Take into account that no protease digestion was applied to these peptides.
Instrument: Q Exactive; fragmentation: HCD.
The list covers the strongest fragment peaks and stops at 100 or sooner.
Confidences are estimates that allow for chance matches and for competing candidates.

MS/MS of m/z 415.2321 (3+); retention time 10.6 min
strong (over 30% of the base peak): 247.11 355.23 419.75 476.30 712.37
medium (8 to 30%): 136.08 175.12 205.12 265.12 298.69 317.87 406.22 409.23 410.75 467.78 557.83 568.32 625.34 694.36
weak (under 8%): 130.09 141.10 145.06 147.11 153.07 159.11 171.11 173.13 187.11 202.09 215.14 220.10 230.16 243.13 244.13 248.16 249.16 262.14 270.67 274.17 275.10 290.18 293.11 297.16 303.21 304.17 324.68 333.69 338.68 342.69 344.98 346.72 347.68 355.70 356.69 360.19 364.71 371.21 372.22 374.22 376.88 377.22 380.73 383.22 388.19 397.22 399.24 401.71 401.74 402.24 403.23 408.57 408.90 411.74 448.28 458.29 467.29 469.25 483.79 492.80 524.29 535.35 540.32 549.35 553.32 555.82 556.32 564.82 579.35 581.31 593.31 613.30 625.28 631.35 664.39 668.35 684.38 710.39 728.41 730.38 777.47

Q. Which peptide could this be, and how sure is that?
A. EYIELHRKR
Confidence: high
Other candidates: none

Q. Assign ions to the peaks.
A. 419.75 y(6)²⁺ | 476.30 y(7)²⁺ | 355.23 y(5)²⁺ | 136.08 imm. Y | 409.23 precursor-H2O³⁺ | 410.75 y(6)-H2O²⁺ | 298.69 y(4)²⁺ | 175.12 y(1) | 265.12 a(2) | 557.83 y(8)²⁺ | 467.78 y(7)-NH3²⁺ | 317.87 y(7)³⁺ | 243.13 internal IE | 388.19 b(3)-H2O | 275.10 b(2)-H2O | 215.14 internal IE-CO | 290.18 y(4)-NH3²⁺ | 346.72 y(5)-NH3²⁺ | 372.22 y(8)³⁺ | 467.29 y(7)-H2O²⁺ | 579.35 y(4)-NH3 | 293.11 b(2) | 303.21 y(2) | 535.35 internal LHRK | 230.16 y(3)²⁺